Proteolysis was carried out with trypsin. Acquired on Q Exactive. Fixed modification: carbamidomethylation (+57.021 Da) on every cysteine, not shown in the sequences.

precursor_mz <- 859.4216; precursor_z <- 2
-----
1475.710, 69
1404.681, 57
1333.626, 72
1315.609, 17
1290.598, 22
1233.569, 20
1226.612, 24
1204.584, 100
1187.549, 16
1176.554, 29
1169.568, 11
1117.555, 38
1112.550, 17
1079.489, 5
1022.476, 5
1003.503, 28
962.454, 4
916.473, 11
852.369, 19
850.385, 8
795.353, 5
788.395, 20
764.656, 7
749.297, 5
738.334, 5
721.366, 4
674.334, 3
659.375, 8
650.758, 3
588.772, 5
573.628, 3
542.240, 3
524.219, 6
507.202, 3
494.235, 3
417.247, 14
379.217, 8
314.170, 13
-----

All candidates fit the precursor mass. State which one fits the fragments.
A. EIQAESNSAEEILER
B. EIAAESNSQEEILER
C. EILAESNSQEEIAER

EIAAESNSQEEILER, listed as B. The b and y ions that match come to 4 for A, 10 for B and 1 for C.

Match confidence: 0.99
Annotated peaks: 1204.584 (y10), 1333.626 (y11), 1475.710 (y13), 1404.681 (y12), 1117.555 (y9), 1003.503 (y8), 1315.609 (y11-H2O), 1187.549 (y10-NH3), 417.247 (y3), 314.170 (b3), 916.473 (y7), 659.375 (y5)
Apparently also in the isolation window: GGQGGAGGPGGLGGPM[+15.9949]DFGR (2+), giving 494.235 (y4), 795.353 (y7), 852.369 (y8), 1022.476 (y10), 1176.554 (y12), 1233.569 (y13), 1290.598 (y14)